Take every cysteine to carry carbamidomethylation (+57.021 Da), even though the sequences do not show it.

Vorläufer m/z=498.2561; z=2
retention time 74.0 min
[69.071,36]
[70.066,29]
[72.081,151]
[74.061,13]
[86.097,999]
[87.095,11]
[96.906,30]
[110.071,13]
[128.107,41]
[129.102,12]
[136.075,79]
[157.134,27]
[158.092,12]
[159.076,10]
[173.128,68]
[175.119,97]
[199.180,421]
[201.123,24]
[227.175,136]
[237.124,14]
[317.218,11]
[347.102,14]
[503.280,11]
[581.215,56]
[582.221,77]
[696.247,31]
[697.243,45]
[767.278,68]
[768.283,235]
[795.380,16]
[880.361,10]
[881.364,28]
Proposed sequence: VTYEDALGK
Chance of being right: 0.90
Modifications: none
Formula: C44H70N10O16
Precursor mass error: +0.5 ppm
Matched intensity: 49%
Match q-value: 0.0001
Marked peaks:
V immonium 72.081
T immonium 74.061
L/I immonium 86.097
y1-H2O 129.102
Y immonium 136.075
a2 173.128
b2 201.123
y3 317.218
y5 503.280
y7 795.380
Probably mixed in: ILADCMDR, charge 2, m/z 497.23; its peaks: y1 175.119, b2 227.175, y4 581.215, y5 696.247, y6 767.278, y7 880.361

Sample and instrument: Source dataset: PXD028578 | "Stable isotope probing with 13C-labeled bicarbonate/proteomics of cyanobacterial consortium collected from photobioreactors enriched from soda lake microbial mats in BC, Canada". Sample conditions: organism: cyanobacterial consortium (Candidatus Phormidium alkaliphilum with heterotrophic bacteria); material: cell pellet; treatment: 13C-bicarbonate (2% 13C); setting: stirred photobioreactor, 16:8 h light:dark. Peptides were produced with trypsin as the protease. The instrument was Q Exactive, and the fragmentation method was HCD.